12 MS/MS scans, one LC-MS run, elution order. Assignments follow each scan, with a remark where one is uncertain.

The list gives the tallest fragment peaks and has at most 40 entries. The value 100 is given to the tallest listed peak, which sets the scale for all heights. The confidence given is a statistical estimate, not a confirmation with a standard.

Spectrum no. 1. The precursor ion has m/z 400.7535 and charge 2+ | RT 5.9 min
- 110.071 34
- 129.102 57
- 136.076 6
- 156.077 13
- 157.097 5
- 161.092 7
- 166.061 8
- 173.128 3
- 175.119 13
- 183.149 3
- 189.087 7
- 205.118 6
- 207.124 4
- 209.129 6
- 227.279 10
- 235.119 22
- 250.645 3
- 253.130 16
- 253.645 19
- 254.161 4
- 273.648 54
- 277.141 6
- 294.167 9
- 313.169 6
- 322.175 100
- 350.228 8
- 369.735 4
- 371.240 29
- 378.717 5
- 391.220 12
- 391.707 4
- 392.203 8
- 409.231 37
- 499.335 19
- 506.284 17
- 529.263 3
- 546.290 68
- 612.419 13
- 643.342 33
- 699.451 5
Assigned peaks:
m/z 161.092: a2
m/z 175.119: y1
m/z 189.087: b2
m/z 207.124: b4-NH3++
m/z 350.228: y6++
m/z 371.240: y3
m/z 499.335: y4
m/z 612.419: y5
m/z 699.451: y6
Hits:
1. TSLKPVR, probability 99%
Theoretical neutral mass: 799.4916 Da; Share of listed intensity explained: 15%; Bond coverage: 5 of 6

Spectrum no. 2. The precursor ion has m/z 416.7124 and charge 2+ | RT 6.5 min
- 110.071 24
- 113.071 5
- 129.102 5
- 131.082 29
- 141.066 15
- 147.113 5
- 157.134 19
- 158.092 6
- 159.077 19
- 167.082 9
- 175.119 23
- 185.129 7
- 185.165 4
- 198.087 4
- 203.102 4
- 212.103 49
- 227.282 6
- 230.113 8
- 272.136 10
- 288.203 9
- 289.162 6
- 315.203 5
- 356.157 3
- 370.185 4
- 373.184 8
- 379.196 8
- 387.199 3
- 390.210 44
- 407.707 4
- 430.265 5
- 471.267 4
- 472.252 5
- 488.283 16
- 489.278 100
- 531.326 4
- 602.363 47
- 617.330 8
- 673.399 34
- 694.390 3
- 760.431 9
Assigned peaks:
m/z 158.092: y1-NH3
m/z 175.119: y1
m/z 198.087: b3-H2O
m/z 288.203: y2
m/z 379.196: y7-H2O++
m/z 407.707: prec-H2O++
m/z 488.283: y4
m/z 617.330: y5
Hits:
1. GGTEAELR, probability 80%

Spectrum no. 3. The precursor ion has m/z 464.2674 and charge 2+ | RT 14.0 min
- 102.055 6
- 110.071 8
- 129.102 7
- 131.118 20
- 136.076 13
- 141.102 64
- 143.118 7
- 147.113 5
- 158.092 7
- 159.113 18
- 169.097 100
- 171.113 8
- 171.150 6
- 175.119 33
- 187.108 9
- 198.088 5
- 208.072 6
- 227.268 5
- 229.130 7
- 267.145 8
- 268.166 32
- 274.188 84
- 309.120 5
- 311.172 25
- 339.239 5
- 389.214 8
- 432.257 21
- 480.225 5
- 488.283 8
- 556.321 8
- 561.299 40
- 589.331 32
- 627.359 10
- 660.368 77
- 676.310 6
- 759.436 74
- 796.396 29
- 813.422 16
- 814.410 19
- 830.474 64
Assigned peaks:
m/z 102.055: imm(E)
m/z 141.102: a2
m/z 143.118: int. AV-CO
m/z 158.092: y1-NH3
m/z 159.113: int. SV-CO
m/z 169.097: b2
m/z 171.113: int. AV
m/z 175.119: y1
m/z 187.108: int. SV
m/z 229.130: y2-NH3
m/z 268.166: b3
m/z 432.257: y4
m/z 561.299: y5
m/z 660.368: y6
m/z 759.436: y7
m/z 830.474: y8
Hits:
1. PAVVESVAR, probability 99%
Theoretical neutral mass: 926.5185 Da; Share of listed intensity explained: 62%; Bond coverage: 6 of 8

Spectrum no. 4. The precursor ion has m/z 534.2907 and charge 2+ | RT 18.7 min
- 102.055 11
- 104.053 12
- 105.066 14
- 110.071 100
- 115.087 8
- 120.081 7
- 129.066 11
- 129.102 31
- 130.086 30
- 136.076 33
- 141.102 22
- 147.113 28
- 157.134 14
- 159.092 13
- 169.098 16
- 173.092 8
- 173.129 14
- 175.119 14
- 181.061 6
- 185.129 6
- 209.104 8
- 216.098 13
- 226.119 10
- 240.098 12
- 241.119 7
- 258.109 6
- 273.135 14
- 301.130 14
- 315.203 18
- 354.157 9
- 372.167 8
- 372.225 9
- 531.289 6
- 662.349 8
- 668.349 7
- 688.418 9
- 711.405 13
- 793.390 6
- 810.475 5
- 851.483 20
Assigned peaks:
m/z 102.055: a1
m/z 129.102: y1-H2O
m/z 130.086: y1-NH3
m/z 147.113: y1
m/z 240.098: b2-H2O
m/z 258.109: b2
m/z 315.203: y3
m/z 711.405: y7
m/z 810.475: y8
Hits:
1. EQVGPELPAK, probability 85%
Theoretical neutral mass: 1066.5659 Da; Share of listed intensity explained: 26%; Bond coverage: 4 of 9

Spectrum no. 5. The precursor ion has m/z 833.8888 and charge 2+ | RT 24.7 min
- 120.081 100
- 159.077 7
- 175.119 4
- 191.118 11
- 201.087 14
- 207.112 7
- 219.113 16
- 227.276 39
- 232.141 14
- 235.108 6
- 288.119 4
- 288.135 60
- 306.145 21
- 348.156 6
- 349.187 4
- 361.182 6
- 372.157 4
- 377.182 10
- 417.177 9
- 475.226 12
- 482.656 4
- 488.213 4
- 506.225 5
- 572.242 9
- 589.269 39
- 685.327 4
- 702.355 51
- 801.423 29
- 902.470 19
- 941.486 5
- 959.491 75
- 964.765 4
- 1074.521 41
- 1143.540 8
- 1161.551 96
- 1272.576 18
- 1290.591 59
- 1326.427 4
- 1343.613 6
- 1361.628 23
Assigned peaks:
m/z 120.081: imm(F)
m/z 159.077: b2
m/z 175.119: y1
m/z 191.118: int. FA-CO
m/z 201.087: int. AE
m/z 207.112: int. SF-CO
m/z 219.113: int. FA
m/z 232.141: y2
m/z 235.108: int. SF
m/z 288.119: int. AES
m/z 288.135: b3-H2O
m/z 306.145: b3
m/z 348.156: int. FAE
m/z 349.187: a4
m/z 361.182: y3
m/z 377.182: b4
m/z 475.226: y4
m/z 488.213: b5-H2O
m/z 506.225: b5
m/z 572.242: y5-NH3
m/z 589.269: y5
m/z 685.327: y6-NH3
m/z 702.355: y6
m/z 801.423: y7
m/z 902.470: y8
m/z 941.486: y9-H2O
m/z 959.491: y9
m/z 1074.521: y10
m/z 1143.540: y11-H2O
m/z 1161.551: y11
m/z 1272.576: y12-H2O
m/z 1290.591: y12
m/z 1343.613: y13-H2O
m/z 1361.628: y13
Hits:
1. ASFAESDGTVINNEGR, probability 99%
Theoretical neutral mass: 1665.7594 Da; Share of listed intensity explained: 93%; Bond coverage: 14 of 15

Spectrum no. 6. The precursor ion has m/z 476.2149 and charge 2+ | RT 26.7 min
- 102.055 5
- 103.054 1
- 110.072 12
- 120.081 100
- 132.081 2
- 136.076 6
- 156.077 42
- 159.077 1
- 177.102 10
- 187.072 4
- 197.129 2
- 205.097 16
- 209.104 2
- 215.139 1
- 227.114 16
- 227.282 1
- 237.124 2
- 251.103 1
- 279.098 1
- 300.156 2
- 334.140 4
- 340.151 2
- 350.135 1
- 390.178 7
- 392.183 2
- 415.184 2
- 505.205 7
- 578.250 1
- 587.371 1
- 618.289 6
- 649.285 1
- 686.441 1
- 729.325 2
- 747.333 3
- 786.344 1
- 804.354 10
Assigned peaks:
m/z 102.055: imm(E)
m/z 110.072: imm(H)
m/z 120.081: imm(F)
m/z 136.076: imm(Y)
m/z 156.077: y1
m/z 159.077: int. GE-CO
m/z 177.102: a2
m/z 187.072: int. GE
m/z 205.097: b2
m/z 209.104: y2-H2O
m/z 227.114: y2
m/z 251.103: int. DY-CO
m/z 279.098: int. DY
m/z 300.156: int. GEL
m/z 334.140: b3
m/z 350.135: int. DYA
m/z 390.178: y3
m/z 392.183: int. LDY
m/z 415.184: int. GELD
m/z 505.205: y4
m/z 618.289: y5
m/z 729.325: y6-H2O
m/z 747.333: y6
m/z 786.344: y7-H2O
m/z 804.354: y7
Hits:
1. FGELDYAH, probability 99%
Theoretical neutral mass: 950.4134 Da; Share of listed intensity explained: 94%; Bond coverage: 7 of 7

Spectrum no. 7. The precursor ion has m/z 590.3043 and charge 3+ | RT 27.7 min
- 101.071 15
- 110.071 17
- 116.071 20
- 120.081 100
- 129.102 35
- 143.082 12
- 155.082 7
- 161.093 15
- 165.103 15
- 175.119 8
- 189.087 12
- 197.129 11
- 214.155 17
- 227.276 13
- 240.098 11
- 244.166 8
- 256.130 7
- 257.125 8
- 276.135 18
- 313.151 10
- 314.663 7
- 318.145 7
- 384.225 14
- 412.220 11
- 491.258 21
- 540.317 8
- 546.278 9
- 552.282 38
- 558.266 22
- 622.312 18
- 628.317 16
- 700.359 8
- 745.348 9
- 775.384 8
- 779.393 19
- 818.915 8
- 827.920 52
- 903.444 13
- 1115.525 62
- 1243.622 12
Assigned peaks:
m/z 101.071: imm(Q)
m/z 110.071: imm(H)
m/z 120.081: imm(F)
m/z 129.102: y1-H2O
m/z 244.166: y2
m/z 745.348: y7
Hits:
1. VAFHLNTQLNNGESPK, probability 60%

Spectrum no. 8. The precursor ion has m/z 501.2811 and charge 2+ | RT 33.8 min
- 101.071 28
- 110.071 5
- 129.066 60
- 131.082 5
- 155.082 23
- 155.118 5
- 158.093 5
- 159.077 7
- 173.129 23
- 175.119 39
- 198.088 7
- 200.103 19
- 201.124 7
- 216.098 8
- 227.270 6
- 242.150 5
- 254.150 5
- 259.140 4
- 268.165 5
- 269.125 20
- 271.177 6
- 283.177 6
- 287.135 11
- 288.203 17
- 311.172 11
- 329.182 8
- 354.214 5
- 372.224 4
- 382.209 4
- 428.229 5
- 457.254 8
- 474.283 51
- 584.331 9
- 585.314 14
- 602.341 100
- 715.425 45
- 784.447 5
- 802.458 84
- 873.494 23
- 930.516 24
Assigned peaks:
m/z 101.071: a2
m/z 129.066: b2
m/z 131.082: int. AS-CO
m/z 158.093: y1-NH3
m/z 159.077: int. AS
m/z 173.129: int. SI-CO
m/z 175.119: y1
m/z 198.088: int. GAS-H2O
m/z 200.103: b3
m/z 201.124: int. SI
m/z 216.098: int. GAS
m/z 242.150: int. IQ
m/z 259.140: a4
m/z 269.125: b4-H2O
m/z 271.177: y2-NH3
m/z 287.135: b4
m/z 288.203: y2
m/z 311.172: int. SIQ-H2O
m/z 329.182: int. SIQ
m/z 382.209: b5-H2O
m/z 428.229: int. IQW
m/z 457.254: y3-NH3
m/z 474.283: y3
m/z 584.331: y4-H2O
m/z 585.314: y4-NH3
m/z 602.341: y4
m/z 715.425: y5
m/z 784.447: y6-H2O
m/z 802.458: y6
m/z 873.494: y7
m/z 930.516: y8
Hits:
1. AGASIQWLR, probability 99%
Theoretical neutral mass: 1000.5454 Da; Share of listed intensity explained: 91%; Bond coverage: 8 of 8

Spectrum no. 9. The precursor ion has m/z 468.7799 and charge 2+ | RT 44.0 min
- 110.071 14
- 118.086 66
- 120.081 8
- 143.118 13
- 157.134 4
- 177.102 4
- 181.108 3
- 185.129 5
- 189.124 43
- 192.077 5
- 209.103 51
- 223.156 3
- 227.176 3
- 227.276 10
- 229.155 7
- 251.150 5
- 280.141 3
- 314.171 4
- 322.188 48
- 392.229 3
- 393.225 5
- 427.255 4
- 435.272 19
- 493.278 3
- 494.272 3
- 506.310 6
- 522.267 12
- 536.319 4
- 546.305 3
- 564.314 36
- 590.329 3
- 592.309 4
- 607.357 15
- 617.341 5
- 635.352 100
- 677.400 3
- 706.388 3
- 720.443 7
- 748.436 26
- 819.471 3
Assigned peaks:
m/z 110.071: imm(H)
m/z 118.086: y1
m/z 157.134: int. AL-CO
m/z 181.108: a2
m/z 185.129: int. AL
m/z 189.124: y2
m/z 209.103: b2
m/z 223.156: int. HI-CO
m/z 227.176: int. IL
m/z 251.150: int. HI
m/z 314.171: int. LEA
m/z 322.188: b3
m/z 427.255: int. ILEA
m/z 435.272: b4
m/z 493.278: int. HILE
m/z 536.319: a5
m/z 546.305: b5-H2O
m/z 564.314: b5
m/z 607.357: a6
m/z 617.341: b6-H2O
m/z 635.352: b6
m/z 720.443: a7
m/z 748.436: b7
m/z 819.471: b8
Hits:
1. AHILEALAV, probability 99%
Theoretical neutral mass: 935.5440 Da; Share of listed intensity explained: 84%; Bond coverage: 7 of 8

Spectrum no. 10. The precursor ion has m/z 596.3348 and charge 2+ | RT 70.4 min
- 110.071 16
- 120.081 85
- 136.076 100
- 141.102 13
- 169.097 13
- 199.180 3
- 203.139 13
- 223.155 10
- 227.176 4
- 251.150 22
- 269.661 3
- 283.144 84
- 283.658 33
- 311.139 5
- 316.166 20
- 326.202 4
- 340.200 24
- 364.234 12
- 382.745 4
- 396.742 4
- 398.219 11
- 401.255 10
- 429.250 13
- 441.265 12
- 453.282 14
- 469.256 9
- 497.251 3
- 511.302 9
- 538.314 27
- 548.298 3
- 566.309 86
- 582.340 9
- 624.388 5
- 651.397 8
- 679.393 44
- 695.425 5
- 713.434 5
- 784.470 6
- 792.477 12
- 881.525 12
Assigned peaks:
m/z 110.071: imm(H)
m/z 120.081: imm(F)
m/z 136.076: imm(Y)
m/z 141.102: int. PA-CO
m/z 169.097: int. PA
m/z 199.180: int. IL-CO
m/z 203.139: y2
m/z 223.155: int. IH-CO
m/z 227.176: int. IL
m/z 251.150: int. IH
m/z 283.144: a2
m/z 311.139: b2
m/z 316.166: int. PAF
m/z 364.234: int. IHI
m/z 398.219: int. FIH
m/z 429.250: int. PAFI
m/z 441.265: y8++
m/z 453.282: y4
m/z 469.256: int. AFIH
m/z 511.302: int. FIHI
m/z 566.309: int. PAFIH
m/z 679.393: int. PAFIHI
m/z 713.434: y6
m/z 784.470: y7
m/z 881.525: y8
Hits:
1. FYPAFIHILA, probability 80%

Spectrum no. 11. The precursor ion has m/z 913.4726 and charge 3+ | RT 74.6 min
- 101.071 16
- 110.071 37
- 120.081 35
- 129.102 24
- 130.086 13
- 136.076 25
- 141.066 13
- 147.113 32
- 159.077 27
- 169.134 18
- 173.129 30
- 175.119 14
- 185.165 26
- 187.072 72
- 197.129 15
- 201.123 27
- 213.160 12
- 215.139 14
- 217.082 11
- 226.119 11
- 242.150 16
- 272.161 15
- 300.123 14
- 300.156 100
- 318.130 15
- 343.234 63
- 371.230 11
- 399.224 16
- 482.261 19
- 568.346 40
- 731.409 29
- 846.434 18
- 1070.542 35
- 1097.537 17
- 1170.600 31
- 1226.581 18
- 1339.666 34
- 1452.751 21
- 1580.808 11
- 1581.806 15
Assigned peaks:
m/z 101.071: imm(Q)
m/z 110.071: imm(H)
m/z 129.102: y1-H2O
m/z 130.086: y1-NH3
m/z 136.076: imm(Y)
m/z 147.113: y1
m/z 159.077: a2
m/z 169.134: int. PV-CO
m/z 173.129: int. VT-CO
m/z 185.165: int. LV-CO
m/z 187.072: b2
m/z 197.129: int. PV
m/z 201.123: int. VT
m/z 213.160: int. LV
m/z 215.139: int. TL
m/z 217.082: int. SE
m/z 226.119: int. PQ
m/z 242.150: int. QI
m/z 272.161: a3
m/z 300.156: b3
m/z 318.130: int. SET
m/z 343.234: y3
m/z 371.230: a4
m/z 399.224: b4
m/z 482.261: b5-H2O
m/z 568.346: y5
m/z 731.409: y6
m/z 846.434: y7
m/z 1070.542: y18++
m/z 1097.537: y9
m/z 1170.600: y20++
m/z 1226.581: y10
m/z 1339.666: y11
m/z 1452.751: y12
m/z 1580.808: y13
m/z 1581.806: y13 iso1
Hits:
1. GELVTVSETLQ[Deamidated]QILENHDYPQPVK, probability 70%
2. GELVTVSETLQQ[Deamidated]ILENHDYPQPVK, probability 15%
The fragments leave the site open.

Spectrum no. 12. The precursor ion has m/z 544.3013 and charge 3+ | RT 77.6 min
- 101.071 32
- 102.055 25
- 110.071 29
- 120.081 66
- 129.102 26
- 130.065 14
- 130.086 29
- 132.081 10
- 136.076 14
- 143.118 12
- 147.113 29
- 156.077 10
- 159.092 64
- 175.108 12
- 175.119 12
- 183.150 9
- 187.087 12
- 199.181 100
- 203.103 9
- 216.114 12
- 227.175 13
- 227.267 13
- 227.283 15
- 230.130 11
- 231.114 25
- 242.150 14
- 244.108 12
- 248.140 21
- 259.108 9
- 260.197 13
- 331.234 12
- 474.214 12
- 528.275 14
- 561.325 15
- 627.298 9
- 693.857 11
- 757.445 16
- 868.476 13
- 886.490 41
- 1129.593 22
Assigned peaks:
m/z 101.071: imm(Q)
m/z 102.055: imm(E)
m/z 120.081: imm(F)
m/z 129.102: y1-H2O
m/z 130.086: y1-NH3
m/z 147.113: y1
m/z 159.092: imm(W)
m/z 199.181: a2
m/z 216.114: int. GW-CO
m/z 227.175: b2
m/z 242.150: int. IQ
m/z 244.108: int. GW
m/z 260.197: y2
m/z 331.234: y3
m/z 528.275: y9-NH3++
m/z 561.325: y5
m/z 693.857: y12-H2O++
m/z 757.445: y7
m/z 868.476: y8-H2O
m/z 886.490: y8
m/z 1129.593: y10
Hits:
1. LIQFGWET[Dehydrated]ITEALK, probability 85%
Theoretical neutral mass: 1629.8766 Da; Share of listed intensity explained: 69%; Bond coverage: 8 of 13

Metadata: The enzyme used for digestion was trypsin. Fragmentation technique: HCD.